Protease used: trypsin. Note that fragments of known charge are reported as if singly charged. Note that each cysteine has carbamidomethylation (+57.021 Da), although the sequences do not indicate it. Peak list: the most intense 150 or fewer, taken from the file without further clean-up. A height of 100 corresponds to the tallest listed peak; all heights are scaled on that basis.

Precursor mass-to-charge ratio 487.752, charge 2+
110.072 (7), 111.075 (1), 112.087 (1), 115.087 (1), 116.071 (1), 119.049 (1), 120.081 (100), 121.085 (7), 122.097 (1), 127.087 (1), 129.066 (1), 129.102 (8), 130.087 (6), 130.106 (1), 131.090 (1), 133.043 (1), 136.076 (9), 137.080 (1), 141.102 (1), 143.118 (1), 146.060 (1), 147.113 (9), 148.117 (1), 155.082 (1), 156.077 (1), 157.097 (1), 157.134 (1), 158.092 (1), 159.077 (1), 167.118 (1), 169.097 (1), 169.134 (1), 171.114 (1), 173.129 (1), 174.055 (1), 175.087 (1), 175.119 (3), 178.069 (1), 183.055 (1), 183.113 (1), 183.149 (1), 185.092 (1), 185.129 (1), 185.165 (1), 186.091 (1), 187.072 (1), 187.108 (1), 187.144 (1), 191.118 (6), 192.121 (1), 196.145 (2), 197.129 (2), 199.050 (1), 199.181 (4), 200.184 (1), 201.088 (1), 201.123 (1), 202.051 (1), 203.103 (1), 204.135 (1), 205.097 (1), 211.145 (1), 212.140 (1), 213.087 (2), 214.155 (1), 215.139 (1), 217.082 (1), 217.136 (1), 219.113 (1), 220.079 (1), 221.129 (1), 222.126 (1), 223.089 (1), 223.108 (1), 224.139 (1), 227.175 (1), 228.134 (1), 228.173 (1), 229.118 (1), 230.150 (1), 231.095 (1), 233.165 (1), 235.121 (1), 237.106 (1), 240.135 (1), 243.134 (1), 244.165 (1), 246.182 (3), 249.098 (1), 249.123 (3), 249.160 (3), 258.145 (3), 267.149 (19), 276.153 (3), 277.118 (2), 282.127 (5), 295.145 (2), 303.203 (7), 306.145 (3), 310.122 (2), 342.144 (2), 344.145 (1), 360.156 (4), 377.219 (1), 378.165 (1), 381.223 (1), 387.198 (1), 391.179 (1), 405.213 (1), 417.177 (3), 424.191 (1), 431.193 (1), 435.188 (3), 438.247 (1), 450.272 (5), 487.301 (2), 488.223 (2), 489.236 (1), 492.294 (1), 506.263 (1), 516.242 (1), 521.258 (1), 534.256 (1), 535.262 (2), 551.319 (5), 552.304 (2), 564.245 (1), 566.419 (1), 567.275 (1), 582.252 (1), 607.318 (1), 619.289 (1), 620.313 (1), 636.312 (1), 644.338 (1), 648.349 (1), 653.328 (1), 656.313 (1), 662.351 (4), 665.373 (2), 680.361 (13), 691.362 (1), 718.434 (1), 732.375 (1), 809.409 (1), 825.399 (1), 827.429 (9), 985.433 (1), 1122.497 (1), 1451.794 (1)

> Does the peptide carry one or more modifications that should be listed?
No modification to report.

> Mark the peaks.
y_1+ +K = 147.113, y_2+ +V = 246.182, y_3+ +G = 303.203, y_4+ +F = 450.272, y_5+ +T = 551.319, y_6+ +E = 680.361, y_7+ +F = 827.429, b_2+ +FF = 295.145, b_3+ +E = 424.191, y_1-H2O+ = 129.102, y_1-NH3+ = 130.087, y_2-H2O+ = 228.173, y_6-H2O+ = 662.351, y_7-H2O++ = 405.213, a_2+ = 267.149, int. GV = 157.097, int. FG = 205.097, int. TF-CO = 221.129, int. TF = 249.123, int. FE = 277.118, int. TFG = 306.145, int. FET-H2O = 360.156, int. FET = 378.165, int. ETFG = 435.188, imm. F = 120.081, imm. F isotope = 121.085, y_1-H2O+ isotope = 130.106, y_1-NH3+ isotope = 131.090, y_1+ isotope = 148.117

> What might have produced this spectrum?
#1 FFETFGVK	99%

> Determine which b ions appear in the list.
b2 and b3.

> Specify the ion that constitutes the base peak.
m/z 120.081: imm. F, the immonium ion of phenylalanine.

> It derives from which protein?
MOXD1 homolog 1 (LOC118271857, A0A9R0DLZ4, Spodoptera frugiperda), residues 556 to 563; the same sequence is also encoded elsewhere (other genes: 2).

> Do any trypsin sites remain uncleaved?
Missed cleavages: none.